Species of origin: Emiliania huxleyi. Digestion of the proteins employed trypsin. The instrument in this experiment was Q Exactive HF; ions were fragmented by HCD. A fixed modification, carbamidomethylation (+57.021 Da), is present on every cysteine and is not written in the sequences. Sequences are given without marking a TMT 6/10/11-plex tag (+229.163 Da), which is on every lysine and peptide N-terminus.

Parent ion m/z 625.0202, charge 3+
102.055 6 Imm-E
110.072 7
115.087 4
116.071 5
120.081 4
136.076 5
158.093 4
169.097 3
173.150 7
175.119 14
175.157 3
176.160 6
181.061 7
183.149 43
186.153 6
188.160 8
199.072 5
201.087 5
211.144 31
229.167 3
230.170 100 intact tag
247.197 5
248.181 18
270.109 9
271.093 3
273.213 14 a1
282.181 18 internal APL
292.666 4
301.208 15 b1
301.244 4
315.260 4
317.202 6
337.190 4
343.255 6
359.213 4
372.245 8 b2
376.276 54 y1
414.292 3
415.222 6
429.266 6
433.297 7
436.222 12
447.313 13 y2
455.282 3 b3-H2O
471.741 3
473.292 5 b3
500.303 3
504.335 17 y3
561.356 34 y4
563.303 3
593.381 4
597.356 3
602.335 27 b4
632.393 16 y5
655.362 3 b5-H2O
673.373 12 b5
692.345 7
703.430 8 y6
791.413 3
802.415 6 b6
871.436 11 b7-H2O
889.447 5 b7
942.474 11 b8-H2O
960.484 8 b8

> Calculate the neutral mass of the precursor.
1872.039 Da, from (m/z − 1.00728) × 3.

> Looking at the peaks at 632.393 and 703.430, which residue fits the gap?
Gap: 71.037 | Match: alanine (A) | Residue mass: 71.037

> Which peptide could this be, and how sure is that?
1. AATEAESAPLAAGGAK [very strong]

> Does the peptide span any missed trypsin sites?
Zero.